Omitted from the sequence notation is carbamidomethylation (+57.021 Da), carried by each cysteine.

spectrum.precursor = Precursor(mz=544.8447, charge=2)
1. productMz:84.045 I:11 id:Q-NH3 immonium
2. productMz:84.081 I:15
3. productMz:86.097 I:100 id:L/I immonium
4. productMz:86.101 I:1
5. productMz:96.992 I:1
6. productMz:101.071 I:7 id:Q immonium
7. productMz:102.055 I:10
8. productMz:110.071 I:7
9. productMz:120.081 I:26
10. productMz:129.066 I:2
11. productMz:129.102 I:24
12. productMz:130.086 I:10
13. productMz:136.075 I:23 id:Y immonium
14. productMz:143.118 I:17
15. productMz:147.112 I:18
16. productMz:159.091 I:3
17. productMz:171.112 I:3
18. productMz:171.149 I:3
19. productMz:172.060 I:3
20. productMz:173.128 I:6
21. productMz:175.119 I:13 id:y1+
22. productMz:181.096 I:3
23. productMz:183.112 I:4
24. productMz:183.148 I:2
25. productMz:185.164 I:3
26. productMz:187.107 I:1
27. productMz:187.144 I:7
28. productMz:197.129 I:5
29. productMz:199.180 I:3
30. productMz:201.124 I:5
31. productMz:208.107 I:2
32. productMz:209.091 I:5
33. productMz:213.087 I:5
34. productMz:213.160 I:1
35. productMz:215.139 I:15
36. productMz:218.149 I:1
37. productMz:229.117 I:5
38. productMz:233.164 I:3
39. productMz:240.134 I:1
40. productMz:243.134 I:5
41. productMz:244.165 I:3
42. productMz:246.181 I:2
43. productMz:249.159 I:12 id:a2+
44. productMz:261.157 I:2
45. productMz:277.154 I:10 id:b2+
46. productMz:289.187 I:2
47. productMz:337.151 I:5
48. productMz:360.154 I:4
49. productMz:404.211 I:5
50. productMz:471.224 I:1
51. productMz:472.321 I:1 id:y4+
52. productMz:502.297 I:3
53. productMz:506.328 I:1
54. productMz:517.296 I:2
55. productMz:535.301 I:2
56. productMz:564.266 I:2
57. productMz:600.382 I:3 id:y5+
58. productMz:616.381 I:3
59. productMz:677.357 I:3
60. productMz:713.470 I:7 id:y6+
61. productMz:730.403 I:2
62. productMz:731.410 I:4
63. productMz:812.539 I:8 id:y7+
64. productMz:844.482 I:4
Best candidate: IYVLQLLAR [very high, 99%]
Elemental formula: C52H89N13O12; Calculated monoisotopic mass: 1087.6754 Da; Share of listed intensity explained: 41%; Bonds covered: 5 of 8; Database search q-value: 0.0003; Source protein: Gap junction gamma-1 protein (GJC1, P36383); Measured neutral mass: 1087.675 Da

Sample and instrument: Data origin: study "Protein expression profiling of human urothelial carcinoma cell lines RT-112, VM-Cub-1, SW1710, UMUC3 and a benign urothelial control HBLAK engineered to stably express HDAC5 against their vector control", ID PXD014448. Sample origin: Homo sapiens. Experimental condition: strain: UM-UC-3; material: cultured cells; genotype: empty vector control; health: urothelial carcinoma; medium: DMEM GlutaMAX with 10% fetal calf serum. The protein sample was treated with trypsin for digestion. Instrument: Q Exactive; fragmentation: HCD.